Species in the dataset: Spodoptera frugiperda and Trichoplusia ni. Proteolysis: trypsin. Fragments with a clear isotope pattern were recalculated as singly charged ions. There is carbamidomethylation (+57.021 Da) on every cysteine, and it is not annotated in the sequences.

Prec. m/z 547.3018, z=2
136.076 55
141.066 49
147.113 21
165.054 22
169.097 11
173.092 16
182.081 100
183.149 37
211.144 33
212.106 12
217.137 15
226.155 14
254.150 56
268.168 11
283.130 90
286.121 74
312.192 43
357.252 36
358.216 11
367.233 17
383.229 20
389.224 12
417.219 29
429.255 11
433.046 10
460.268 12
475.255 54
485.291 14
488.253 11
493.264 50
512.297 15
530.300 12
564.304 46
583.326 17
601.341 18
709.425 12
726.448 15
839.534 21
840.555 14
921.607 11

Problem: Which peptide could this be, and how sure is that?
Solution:
* ATMLLAPLTY: 99%

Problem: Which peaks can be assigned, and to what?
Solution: 136.08 imm. Y, 169.10 int. AP, 173.09 b2, 182.08 y1, 183.15 int. PL-CO, 211.14 int. PL, 283.13 y2, 286.12 b3-H2O, 312.19 int. PLT, 358.22 int. MLL, 383.23 int. APLT, 389.22 a4, 417.22 b4, 429.26 int. MLLA, 475.26 y4-H2O, 493.26 y4, 512.30 b5-H2O, 530.30 b5, 564.30 y5, 583.33 b6-H2O, 601.34 b6

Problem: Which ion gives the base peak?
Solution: The peak at m/z 182.081 is assigned to y1, which represents the last residue (Y), charge 1+.